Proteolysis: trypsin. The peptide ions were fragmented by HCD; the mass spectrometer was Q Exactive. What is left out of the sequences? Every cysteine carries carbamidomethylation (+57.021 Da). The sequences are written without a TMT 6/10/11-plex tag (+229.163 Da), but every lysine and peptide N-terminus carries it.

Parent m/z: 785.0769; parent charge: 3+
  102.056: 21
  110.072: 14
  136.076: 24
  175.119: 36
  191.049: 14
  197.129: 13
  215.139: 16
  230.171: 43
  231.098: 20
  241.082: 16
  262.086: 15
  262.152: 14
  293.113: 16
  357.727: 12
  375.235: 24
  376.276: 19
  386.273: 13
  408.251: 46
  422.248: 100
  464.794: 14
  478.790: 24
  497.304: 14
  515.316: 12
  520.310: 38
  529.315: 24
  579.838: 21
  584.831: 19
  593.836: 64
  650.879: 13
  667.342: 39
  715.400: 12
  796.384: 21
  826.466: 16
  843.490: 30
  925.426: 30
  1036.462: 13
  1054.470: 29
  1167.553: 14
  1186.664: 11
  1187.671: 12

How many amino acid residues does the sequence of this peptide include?
Residues: 17.

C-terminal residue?
Arginine, R.

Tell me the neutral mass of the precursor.
The value is 2352.209 Da, the product of (m/z − 1.00728) and 3.

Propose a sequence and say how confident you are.
RQVTEITEIEEEYEISR, 99%

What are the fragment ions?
{"b5++": 422.248, "b8++": 593.836, "cleaved tag": 230.171, "y5+": 667.342, "b7-H2O++": 520.310, "y1+": 175.119, "y7+": 925.426, "b5+": 843.490, "y8+": 1054.470, "immonium Y": 136.076, "b6++": 478.790, "b7++": 529.315, "y3+": 375.235, "immonium E": 102.056, "y6+": 796.384, "internal TE": 231.098, "b8-H2O++": 584.831, "internal IT": 215.139, "b5-NH3+": 826.466, "internal EY": 293.113, "y2+": 262.152, "y9+": 1167.553, "b2-NH3+": 497.304, "internal IT-H2O": 197.129, "b1+": 386.273, "y8-H2O+": 1036.462, "b8+ M+1": 1187.671, "b4++": 357.727, "b8+": 1186.664}